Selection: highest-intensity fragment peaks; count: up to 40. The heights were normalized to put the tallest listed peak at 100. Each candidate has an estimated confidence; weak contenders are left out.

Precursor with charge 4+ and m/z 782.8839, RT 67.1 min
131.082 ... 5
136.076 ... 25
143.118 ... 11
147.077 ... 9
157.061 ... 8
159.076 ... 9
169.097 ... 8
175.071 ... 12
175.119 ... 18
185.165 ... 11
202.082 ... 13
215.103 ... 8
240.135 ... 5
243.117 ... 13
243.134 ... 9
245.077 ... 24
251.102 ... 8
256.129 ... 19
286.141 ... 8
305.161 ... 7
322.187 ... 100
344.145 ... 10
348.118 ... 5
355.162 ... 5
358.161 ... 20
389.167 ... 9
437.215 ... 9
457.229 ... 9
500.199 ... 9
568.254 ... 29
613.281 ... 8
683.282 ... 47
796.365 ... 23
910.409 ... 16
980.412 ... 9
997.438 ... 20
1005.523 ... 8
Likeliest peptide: SSVDELVGIDYSLLKDPAASASNLDMDFR 90%
Modified residues: none
Matched intensity: 91%
Bonds covered: 10 of 28
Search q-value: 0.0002
Protein match: Phospholipid transfer protein (PLTP, F7CR03)
Taxon: Equus caballus
Neutral mass: 3127.506 Da
Order not shown by the fragments: V3-D4, E5-A21
Marked peaks:
131.08 → internal AS-CO
136.08 → Imm-Y
147.08 → a2
157.06 → b2-H2O
159.08 → internal AS
169.10 → internal PA
175.07 → b2
175.12 → y1
202.08 → internal SN
215.10 → internal VD
240.14 → internal PAA
243.13 → internal EL
245.08 → internal DE
251.10 → internal YS
256.13 → b3-H2O
286.14 → internal GID
305.16 → y2-NH3
322.19 → y2
344.15 → internal VDE
355.16 → internal DPAA
358.16 → internal DEL
389.17 → b4
437.22 → y3
457.23 → internal VDEL
500.20 → b5-H2O
568.25 → y4
613.28 → b6-H2O
683.28 → y5
796.37 → y6
910.41 → y7
980.41 → y8-NH3
997.44 → y8

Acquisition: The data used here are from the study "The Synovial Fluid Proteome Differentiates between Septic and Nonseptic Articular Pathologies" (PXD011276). Source species: Equus caballus. Proteins were cut into peptides with trypsin. Instrument | Q Exactive.